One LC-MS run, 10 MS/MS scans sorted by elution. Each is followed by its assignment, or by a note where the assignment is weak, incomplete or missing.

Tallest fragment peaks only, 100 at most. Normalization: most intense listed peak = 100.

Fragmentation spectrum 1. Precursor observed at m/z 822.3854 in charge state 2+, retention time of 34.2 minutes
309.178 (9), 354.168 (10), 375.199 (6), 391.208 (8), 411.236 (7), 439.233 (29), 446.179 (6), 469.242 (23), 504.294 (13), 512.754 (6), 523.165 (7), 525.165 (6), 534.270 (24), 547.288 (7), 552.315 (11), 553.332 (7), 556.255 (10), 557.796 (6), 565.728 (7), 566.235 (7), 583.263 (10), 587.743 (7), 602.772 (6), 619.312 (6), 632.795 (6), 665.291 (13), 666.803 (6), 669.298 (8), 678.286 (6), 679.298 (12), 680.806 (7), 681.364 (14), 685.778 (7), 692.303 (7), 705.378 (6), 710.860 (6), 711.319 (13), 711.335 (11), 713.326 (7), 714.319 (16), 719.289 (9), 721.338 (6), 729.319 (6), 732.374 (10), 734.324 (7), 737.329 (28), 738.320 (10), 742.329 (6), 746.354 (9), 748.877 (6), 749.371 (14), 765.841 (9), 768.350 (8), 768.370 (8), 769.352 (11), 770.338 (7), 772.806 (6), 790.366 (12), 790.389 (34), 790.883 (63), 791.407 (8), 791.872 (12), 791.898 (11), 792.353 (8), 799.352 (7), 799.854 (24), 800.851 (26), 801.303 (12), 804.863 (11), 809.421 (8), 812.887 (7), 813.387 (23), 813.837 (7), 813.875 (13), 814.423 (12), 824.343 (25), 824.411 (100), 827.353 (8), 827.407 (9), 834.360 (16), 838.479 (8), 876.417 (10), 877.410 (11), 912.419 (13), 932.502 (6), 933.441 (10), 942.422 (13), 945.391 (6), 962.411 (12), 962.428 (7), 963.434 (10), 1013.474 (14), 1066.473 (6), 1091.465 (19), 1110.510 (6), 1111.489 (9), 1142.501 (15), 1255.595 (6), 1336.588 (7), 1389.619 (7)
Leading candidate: LGHM(ox)QQGGSPTPFDR [confident, 99%]
Bond coverage: 8 of 14
Order not shown by the fragments: M4-Q5, G8-S9, P10-T11, P12-R15
Marked peaks:
* 391.208 = b4-CH4SO
* 534.270 = y4
* 566.235 = b5-NH3
* 583.263 = b5
* 669.298 = b13-NH3^2
* 711.319 = b6
* 732.374 = y6
* 737.329 = y13^2
* 765.841 = y14^2
* 768.350 = b7
* 813.387 = p-H2O^2
* 813.875 = p-NH3^2
* 876.417 = y8
* 933.441 = y9
* 1110.510 = b11
* 1336.588 = y12

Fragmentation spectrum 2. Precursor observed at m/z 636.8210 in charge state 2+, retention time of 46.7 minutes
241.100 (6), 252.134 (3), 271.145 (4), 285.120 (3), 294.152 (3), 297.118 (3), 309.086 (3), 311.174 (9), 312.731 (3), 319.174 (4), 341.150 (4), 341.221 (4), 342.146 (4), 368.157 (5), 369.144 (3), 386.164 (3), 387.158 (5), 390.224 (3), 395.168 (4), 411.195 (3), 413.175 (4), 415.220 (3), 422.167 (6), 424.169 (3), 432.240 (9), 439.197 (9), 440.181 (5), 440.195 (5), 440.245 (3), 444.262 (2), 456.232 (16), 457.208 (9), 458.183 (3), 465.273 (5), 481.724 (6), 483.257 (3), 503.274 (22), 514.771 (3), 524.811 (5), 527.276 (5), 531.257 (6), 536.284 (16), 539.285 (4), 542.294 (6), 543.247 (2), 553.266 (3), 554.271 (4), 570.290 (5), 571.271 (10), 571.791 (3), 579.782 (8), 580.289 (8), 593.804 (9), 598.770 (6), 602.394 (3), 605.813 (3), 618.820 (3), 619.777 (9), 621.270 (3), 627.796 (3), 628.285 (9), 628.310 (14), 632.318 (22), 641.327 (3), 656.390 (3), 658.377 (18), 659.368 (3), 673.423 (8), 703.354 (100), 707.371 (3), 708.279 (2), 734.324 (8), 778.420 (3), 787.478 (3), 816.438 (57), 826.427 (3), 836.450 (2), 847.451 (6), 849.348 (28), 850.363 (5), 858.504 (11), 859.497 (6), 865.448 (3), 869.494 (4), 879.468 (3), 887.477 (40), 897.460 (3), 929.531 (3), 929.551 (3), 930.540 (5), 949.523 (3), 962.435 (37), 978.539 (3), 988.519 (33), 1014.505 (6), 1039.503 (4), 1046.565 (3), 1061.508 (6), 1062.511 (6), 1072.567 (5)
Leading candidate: none found

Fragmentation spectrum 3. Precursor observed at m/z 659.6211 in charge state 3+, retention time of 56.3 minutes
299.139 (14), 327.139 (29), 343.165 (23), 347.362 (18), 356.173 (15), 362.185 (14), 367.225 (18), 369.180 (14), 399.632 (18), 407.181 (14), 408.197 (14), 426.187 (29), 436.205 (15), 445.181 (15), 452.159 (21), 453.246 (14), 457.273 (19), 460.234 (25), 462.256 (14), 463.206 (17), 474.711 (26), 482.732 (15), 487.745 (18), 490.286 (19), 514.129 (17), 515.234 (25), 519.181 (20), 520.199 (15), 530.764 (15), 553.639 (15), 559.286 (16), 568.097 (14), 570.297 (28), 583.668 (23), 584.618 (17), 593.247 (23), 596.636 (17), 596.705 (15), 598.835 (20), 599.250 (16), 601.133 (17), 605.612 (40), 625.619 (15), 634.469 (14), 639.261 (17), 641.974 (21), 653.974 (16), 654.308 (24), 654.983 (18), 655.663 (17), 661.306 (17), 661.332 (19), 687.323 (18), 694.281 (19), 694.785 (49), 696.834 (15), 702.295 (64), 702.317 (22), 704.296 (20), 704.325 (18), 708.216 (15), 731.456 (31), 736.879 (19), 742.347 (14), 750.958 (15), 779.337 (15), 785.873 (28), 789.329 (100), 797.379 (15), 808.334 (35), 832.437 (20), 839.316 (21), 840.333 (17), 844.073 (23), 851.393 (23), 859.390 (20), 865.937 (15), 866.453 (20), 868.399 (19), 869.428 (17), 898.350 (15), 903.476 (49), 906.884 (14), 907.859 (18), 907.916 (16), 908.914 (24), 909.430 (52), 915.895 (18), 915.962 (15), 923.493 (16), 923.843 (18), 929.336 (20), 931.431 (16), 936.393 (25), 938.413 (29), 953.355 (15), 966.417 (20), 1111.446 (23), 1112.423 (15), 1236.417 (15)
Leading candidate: FGRDLN(deam)YC(pam)FSGMSDHR [possible, 40%] or FGRDLNYC(pam)FSGMSDHR at M+1 [unlikely, 10%] or something unlisted [possible, 50%]
The 1 Da shift has two readings: isotope or deamidation.
Marked peaks, taking the likeliest candidate:
* 702.295 = y6
* 704.325 = b6
* 789.329 = y7
* 906.884 = y15-NH3^2
* 936.393 = y8

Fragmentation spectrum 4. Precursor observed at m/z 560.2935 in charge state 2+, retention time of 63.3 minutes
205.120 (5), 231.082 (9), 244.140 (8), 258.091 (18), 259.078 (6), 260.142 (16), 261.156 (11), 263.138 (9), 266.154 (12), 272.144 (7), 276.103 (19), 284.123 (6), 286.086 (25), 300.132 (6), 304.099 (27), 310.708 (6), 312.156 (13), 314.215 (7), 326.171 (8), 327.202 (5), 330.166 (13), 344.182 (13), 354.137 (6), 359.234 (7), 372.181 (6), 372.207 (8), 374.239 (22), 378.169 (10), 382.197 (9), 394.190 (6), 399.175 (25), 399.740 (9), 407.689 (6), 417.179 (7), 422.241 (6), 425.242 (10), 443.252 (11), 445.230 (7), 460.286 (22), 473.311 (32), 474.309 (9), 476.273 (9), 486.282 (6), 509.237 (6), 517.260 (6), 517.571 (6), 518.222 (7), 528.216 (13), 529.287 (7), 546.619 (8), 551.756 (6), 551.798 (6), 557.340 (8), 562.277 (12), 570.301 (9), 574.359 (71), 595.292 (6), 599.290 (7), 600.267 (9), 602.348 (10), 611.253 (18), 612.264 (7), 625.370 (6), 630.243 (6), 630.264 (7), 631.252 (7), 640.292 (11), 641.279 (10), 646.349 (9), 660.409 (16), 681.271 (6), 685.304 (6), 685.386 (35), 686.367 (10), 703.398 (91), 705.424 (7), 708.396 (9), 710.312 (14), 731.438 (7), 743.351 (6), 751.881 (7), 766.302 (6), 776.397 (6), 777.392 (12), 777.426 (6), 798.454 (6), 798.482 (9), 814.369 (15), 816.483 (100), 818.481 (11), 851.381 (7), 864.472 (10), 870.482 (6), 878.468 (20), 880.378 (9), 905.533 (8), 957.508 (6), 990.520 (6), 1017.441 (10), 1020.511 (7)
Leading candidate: EC(pam)LETVLNK [confident, 99%]
Bond coverage: 7 of 8
Order not shown by the fragments: N8-K9
Marked peaks:
* 261.156 = y2
* 276.103 = a2
* 286.086 = b2-H2O
* 304.099 = b2
* 312.156 = int ETV-H2O
* 326.171 = int LET-H2O
* 327.202 = int VLN
* 330.166 = int ETV
* 344.182 = int LET
* 374.239 = y3
* 399.175 = b3-H2O
* 399.740 = y7-H2O^2
* 417.179 = b3
* 443.252 = int LETV
* 473.311 = y4
* 528.216 = b4-H2O
* 557.340 = y5-NH3
* 574.359 = y5
* 685.386 = y6-H2O
* 686.367 = y6-NH3
* 703.398 = y6
* 798.482 = y7-H2O
* 816.483 = y7
* 990.520 = y8

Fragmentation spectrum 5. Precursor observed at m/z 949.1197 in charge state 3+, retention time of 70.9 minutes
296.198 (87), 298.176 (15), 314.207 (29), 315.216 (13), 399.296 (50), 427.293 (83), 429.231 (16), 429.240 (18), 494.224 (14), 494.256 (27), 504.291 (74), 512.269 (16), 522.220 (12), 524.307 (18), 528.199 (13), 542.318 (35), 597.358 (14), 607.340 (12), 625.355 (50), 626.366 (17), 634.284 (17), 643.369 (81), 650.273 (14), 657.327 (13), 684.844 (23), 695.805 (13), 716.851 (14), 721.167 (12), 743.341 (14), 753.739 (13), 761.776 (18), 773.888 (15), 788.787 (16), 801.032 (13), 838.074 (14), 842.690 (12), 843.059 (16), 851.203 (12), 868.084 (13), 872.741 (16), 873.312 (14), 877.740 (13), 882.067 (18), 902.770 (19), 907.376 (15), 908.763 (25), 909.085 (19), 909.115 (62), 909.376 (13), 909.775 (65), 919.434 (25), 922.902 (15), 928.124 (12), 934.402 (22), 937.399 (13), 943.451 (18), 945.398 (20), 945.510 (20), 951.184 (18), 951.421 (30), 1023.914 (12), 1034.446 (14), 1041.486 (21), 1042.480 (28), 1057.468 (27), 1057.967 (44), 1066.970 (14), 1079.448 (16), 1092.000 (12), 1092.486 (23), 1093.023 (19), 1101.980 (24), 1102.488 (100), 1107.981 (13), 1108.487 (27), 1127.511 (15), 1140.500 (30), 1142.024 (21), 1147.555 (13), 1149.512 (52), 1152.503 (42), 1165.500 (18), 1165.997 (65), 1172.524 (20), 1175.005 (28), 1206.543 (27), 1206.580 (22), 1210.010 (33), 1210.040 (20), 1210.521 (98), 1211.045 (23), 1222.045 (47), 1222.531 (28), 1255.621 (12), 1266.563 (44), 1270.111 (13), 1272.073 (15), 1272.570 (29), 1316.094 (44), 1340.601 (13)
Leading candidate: LTVIDTPGFGDHINNENC(pam)W(ox)QPIM(ox)K [unlikely, 20%] or LTVIDTP(ox)GFGDHINNENC(pam)WQPIM(ox)K [unlikely, 10%] or something unlisted [likely, 70%]
The site of the modification is ambiguous.
Marked peaks, taking the likeliest candidate:
* 296.198 = b3-H2O
* 314.207 = b3
* 399.296 = a4
* 427.293 = b4
* 429.231 = int TVID
* 504.291 = y4
* 524.307 = b5-H2O
* 542.318 = b5
* 625.355 = b6-H2O
* 643.369 = b6
* 877.740 = y22^3
* 919.434 = b17^2
* 922.902 = y14^2
* 943.451 = p-NH3^3
* 951.421 = y15^2
* 1101.980 = y18^2
* 1152.503 = y19^2
* 1210.040 = y20^2
* 1211.045 = b21-H2O^2
* 1266.563 = y21^2
* 1316.094 = y22^2

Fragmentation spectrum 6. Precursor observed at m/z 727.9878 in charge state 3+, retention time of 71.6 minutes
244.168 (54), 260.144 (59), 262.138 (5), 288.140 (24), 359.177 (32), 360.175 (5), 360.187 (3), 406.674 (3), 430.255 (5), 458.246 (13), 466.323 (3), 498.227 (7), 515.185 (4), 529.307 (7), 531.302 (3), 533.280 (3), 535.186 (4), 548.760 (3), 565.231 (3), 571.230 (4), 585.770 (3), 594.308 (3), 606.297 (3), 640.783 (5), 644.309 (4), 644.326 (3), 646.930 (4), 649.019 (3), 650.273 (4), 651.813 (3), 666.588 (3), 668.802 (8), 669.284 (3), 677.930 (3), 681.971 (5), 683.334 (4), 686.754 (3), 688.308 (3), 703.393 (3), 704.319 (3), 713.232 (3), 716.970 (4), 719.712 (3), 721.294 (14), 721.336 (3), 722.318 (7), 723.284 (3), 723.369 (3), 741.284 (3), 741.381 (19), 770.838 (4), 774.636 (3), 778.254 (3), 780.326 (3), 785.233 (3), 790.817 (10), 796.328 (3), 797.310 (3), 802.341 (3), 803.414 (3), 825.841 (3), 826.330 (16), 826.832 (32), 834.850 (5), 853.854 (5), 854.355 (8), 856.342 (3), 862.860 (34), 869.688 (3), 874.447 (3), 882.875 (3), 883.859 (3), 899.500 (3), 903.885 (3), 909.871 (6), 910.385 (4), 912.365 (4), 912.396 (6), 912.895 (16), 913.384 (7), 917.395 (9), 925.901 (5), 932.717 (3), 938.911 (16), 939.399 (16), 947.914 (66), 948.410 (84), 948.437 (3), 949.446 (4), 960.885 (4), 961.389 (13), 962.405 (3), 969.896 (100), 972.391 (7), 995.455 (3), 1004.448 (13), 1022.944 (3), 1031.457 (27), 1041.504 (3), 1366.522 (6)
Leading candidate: C(pam)IAVGESDGSIWNPDGIDPK, carrying a calcium ion in place of two protons (+37.947 Da) at an undetermined site [probable, 90%]
Marked peaks:
* 244.168 = y2
* 260.144 = a2
* 288.140 = b2
* 359.177 = b3
* 458.246 = b4
* 529.307 = y5
* 644.309 = b6
* 644.326 = y6
* 722.318 = p-NH3^3
* 723.369 = y7-H2O
* 741.381 = y7
* 825.841 = y15-NH3^2
* 853.854 = y16-H2O^2
* 854.355 = y16-NH3^2
* 862.860 = y16^2
* 903.885 = y17-NH3^2
* 912.396 = y17^2
* 938.911 = y18-H2O^2
* 939.399 = y18-NH3^2
* 947.914 = y18^2
* 948.410 = y18^2 13C
* 995.455 = y19-H2O^2
* 1004.448 = y19^2
* 1041.504 = y9

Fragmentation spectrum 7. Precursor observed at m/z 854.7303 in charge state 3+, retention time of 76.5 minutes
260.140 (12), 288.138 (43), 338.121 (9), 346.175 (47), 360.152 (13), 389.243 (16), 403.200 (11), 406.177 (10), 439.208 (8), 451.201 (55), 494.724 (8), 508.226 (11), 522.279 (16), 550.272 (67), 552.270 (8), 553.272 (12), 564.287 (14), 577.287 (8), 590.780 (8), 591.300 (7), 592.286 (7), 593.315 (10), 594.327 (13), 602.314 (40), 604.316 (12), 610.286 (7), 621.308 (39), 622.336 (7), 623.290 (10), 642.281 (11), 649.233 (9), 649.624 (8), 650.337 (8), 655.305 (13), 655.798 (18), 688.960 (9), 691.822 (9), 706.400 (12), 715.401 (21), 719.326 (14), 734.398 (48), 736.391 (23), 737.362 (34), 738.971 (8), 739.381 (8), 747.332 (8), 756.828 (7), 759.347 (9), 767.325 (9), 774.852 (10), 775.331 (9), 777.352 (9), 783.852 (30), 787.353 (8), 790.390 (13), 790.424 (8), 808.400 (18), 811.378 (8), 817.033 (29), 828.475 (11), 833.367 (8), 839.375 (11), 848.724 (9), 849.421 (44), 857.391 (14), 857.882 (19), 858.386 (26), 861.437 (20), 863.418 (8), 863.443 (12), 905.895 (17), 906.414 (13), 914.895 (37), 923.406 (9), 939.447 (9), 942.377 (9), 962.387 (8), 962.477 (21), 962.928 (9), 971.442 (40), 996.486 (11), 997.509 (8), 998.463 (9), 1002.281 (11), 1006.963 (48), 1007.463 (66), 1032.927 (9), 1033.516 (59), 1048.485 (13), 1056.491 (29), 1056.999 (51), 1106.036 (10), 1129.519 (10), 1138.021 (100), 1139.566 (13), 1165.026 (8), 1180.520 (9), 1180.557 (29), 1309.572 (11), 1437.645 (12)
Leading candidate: LC(pam)YVALDFEQEM(ox)AT(-h2o)AASSSSLEK [likely, 65%] or LC(pam)YVALDFEQEM(ox)ATAAS(-h2o)SSSLEK [unlikely, 5%] or something unlisted [unlikely, 30%]
The site of the modification is ambiguous.
Marked peaks, taking the likeliest candidate:
* 260.140 = a2
* 288.138 = b2
* 389.243 = y3
* 451.201 = b3
* 508.226 = int C(pam)YVA
* 550.272 = b4
* 590.780 = y12^2
* 593.315 = a5
* 621.308 = b5
* 650.337 = y6
* 655.305 = y13^2
* 706.400 = a6
* 719.326 = y14^2
* 734.398 = b6
* 737.362 = y7
* 774.852 = y15-H2O^2
* 775.331 = y15-NH3^2
* 783.852 = y15^2
* 790.390 = y8-H2O
* 808.400 = y8
* 817.033 = y22^3
* 848.724 = p-H2O^3
* 849.421 = b7
* 857.391 = y16^2
* 861.437 = y9-H2O
* 905.895 = y17-H2O^2
* 914.895 = y17^2
* 939.447 = y18-CH4SO^2
* 962.477 = y10
* 962.928 = y18-NH3^2
* 971.442 = y18^2
* 996.486 = b8
* 998.463 = y19-NH3^2
* 1006.963 = y19^2
* 1007.463 = y19^2 13C
* 1033.516 = y11
* 1056.491 = y20^2
* 1056.999 = y20^2 13C
* 1129.519 = y21-NH3^2
* 1138.021 = y21^2
* 1180.557 = y12
* 1309.572 = y13
* 1437.645 = y14

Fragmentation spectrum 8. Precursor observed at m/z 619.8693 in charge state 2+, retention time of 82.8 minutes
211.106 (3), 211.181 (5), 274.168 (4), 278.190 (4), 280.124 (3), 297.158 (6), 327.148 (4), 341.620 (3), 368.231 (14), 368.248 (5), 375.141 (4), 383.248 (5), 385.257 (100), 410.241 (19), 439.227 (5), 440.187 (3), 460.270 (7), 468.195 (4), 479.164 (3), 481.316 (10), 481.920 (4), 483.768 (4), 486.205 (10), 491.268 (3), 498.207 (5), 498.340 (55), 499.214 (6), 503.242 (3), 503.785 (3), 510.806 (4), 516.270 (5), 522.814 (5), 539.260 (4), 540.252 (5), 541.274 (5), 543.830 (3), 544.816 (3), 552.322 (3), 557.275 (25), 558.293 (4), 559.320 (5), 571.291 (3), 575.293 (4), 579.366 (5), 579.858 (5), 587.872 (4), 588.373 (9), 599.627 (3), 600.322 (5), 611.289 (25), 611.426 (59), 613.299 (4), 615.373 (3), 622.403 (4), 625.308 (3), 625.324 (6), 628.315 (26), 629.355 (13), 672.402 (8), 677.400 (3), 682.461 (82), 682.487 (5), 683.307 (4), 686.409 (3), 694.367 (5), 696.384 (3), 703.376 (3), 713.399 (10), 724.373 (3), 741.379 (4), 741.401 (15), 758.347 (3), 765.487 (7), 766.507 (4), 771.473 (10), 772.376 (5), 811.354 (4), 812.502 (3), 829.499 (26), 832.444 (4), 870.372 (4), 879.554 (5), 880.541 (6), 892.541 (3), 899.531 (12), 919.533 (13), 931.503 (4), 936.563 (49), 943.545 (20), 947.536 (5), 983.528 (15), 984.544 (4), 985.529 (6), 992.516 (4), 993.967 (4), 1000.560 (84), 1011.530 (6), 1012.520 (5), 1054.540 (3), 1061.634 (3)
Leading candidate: (fo)-LIGNMALLPIR [unlikely, 35%] or something unlisted [likely, 65%]
Marked peaks:
* 368.231 = y3-NH3
* 385.257 = y3
* 481.316 = y4-NH3
* 498.340 = y4
* 539.260 = b5-H2O
* 540.252 = b5-NH3
* 557.275 = b5
* 600.322 = a6
* 611.289 = b6-NH3
* 611.426 = y5
* 628.315 = b6
* 682.461 = y6
* 713.399 = a7
* 724.373 = b7-NH3
* 741.401 = b7

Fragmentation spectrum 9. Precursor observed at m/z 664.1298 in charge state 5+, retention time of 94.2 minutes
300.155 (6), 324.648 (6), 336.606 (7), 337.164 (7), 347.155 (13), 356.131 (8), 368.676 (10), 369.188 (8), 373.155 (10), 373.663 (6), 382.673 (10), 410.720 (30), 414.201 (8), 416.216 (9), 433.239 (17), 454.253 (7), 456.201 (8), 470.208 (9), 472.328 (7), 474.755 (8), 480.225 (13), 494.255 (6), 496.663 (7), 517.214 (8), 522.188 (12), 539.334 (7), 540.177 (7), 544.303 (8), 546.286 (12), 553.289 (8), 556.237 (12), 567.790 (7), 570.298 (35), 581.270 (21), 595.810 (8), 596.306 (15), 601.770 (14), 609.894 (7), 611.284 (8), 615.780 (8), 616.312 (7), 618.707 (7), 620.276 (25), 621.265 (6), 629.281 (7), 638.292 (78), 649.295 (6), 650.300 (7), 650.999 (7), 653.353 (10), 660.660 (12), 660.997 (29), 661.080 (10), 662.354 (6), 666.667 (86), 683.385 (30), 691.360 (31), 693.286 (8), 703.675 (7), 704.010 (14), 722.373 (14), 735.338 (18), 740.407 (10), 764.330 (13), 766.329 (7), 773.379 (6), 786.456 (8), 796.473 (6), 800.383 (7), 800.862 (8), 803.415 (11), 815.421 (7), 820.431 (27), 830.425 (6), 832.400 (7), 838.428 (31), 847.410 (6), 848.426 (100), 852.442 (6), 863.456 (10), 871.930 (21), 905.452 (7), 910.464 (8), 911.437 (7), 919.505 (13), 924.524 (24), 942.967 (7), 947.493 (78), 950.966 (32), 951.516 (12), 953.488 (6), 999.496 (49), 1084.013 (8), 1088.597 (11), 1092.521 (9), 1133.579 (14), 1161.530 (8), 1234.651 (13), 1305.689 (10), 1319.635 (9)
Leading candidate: VDHQTGPIVWGEPGTN(deam)GQHAFYQLIHQGTK [likely, 70%] or something unlisted [unlikely, 30%]
Marked peaks:
* 337.164 = int QHA
* 416.216 = y4-NH3
* 433.239 = y4
* 454.253 = y8-NH3^2
* 480.225 = b4
* 544.303 = y9^2
* 556.237 = int PGTN(deam)GQ
* 570.298 = y5
* 581.270 = b5
* 595.810 = b11^2
* 620.276 = b6-H2O
* 621.265 = b6-NH3
* 638.292 = b6
* 653.353 = y11^2
* 666.667 = y18^3
* 683.385 = y6
* 735.338 = b7
* 796.473 = y7
* 820.431 = a8
* 830.425 = b8-H2O
* 848.426 = b8
* 871.930 = y15^2
* 919.505 = a9
* 924.524 = y8
* 947.493 = b9
* 950.966 = y17^2
* 999.496 = y18^2
* 1084.013 = y20-NH3^2
* 1092.521 = y20^2
* 1133.579 = b10
* 1234.651 = y10
* 1305.689 = y11
* 1319.635 = b12

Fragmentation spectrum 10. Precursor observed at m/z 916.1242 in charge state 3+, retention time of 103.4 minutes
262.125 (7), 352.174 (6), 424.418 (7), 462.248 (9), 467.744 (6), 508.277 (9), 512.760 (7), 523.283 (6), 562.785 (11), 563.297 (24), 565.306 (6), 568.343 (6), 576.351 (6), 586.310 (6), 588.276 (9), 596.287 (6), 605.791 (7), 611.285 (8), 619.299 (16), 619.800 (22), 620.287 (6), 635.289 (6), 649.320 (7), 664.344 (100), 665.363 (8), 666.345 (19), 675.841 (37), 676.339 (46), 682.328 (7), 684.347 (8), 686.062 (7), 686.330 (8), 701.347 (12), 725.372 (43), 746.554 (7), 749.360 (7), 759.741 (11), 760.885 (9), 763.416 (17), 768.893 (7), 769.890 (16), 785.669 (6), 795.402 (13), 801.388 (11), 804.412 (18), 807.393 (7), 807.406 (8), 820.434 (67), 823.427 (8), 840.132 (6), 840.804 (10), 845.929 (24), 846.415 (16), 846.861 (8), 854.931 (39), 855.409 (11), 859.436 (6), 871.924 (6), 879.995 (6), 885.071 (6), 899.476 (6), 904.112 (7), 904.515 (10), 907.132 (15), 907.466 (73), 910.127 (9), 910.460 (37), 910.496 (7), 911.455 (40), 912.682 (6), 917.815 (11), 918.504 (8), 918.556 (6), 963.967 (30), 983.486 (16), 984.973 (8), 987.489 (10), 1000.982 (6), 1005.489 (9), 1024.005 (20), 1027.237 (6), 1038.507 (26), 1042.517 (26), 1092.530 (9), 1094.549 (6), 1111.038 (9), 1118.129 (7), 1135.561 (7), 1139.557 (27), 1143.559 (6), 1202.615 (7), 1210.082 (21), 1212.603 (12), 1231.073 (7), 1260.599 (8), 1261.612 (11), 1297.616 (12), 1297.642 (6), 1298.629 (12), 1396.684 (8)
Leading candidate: (fo)-LPTPTYGDLNHLVSATMSGVTTC(pam)LR [likely, 70%] or LPT(fo)PTYGDLNHLVSATMSGVTTC(pam)LR [unlikely, 5%] or LPTPT(fo)YGDLNHLVSATMSGVTTC(pam)LR [unlikely, 5%] or something unlisted [unlikely, 20%]
The site of the modification is ambiguous.
Marked peaks, taking the likeliest candidate:
* 462.248 = y3
* 563.297 = y4
* 605.791 = y11^2
* 619.299 = b11^2
* 619.800 = b11^2 13C
* 649.320 = y12^2
* 664.344 = y5
* 675.841 = b12^2
* 676.339 = b12^2 13C
* 701.347 = b6
* 725.372 = b13^2
* 763.416 = y6
* 768.893 = b14^2
* 795.402 = b15-H2O^2
* 804.412 = b15^2
* 820.434 = y7
* 845.929 = b16-H2O^2
* 846.415 = b16-NH3^2
* 854.931 = b16^2
* 871.924 = y16-H2O^2
* 907.466 = y8
* 910.127 = p-H2O^3
* 910.460 = p-NH3^3
* 911.455 = b17-H2O^2
* 963.967 = b18^2
* 983.486 = b19-H2O^2
* 1038.507 = y9
* 1092.530 = b21^2
* 1139.557 = y10
* 1297.616 = y12
* 1298.629 = y12 13C
* 1396.684 = y13

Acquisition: Sample source (organism): Homo sapiens. Recorded for this sample: material: cerebral cortex; clinical group: chronic traumatic encephalopathy; extract: sarkosyl-insoluble fraction. Cleaved with trypsin. Acquisition instrument: timsTOF Pro.